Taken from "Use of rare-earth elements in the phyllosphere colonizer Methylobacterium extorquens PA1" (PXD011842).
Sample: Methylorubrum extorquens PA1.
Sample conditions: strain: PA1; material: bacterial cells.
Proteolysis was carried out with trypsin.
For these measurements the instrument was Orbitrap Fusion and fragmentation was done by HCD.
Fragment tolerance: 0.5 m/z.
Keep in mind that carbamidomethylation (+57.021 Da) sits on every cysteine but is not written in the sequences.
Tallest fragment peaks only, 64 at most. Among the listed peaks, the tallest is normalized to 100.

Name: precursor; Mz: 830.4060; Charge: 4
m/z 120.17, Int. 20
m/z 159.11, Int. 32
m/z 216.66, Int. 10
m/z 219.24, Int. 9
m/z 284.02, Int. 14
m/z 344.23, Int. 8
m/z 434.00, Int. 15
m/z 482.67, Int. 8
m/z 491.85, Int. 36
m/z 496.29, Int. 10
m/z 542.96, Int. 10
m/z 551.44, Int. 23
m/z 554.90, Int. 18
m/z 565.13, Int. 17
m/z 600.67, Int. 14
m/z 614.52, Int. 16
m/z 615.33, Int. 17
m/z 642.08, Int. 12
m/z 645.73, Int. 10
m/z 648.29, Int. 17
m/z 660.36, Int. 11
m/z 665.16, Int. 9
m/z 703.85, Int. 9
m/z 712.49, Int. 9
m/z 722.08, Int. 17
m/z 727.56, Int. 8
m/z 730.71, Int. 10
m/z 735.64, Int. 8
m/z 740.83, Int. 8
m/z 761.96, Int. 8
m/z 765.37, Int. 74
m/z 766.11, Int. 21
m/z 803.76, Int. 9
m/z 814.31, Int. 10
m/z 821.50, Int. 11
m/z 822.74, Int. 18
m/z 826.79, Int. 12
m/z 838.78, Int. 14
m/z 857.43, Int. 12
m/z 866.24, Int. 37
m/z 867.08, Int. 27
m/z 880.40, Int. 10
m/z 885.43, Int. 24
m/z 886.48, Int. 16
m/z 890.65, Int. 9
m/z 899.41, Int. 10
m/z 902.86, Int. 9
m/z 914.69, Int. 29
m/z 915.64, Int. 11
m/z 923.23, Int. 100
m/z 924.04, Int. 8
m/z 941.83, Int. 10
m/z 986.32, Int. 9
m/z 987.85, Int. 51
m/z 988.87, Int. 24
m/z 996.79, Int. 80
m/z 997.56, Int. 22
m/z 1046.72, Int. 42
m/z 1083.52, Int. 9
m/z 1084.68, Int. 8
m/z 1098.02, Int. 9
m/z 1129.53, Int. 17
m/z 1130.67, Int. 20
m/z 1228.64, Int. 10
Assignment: ALDHFN(+0.98)GEPFVVFNSDSFWLEGPRPNLGR 0.80
Precursor neutral mass: 3317.595 Da
Labelled peaks:
- 120.17: imm F
- 159.11: imm W
- 219.24: b4++
- 434.00: y8++
- 491.85: b9++
- 554.90: y10++
- 712.49: y6
- 765.37: y13++
- 822.74: y14++
- 838.78: b15++
- 866.24: y15++
- 885.43: b8
- 886.48: b8 iso1
- 923.23: y16++
- 996.79: y17++
- 1083.52: y28+++
- 1129.53: b10
- 1228.64: b11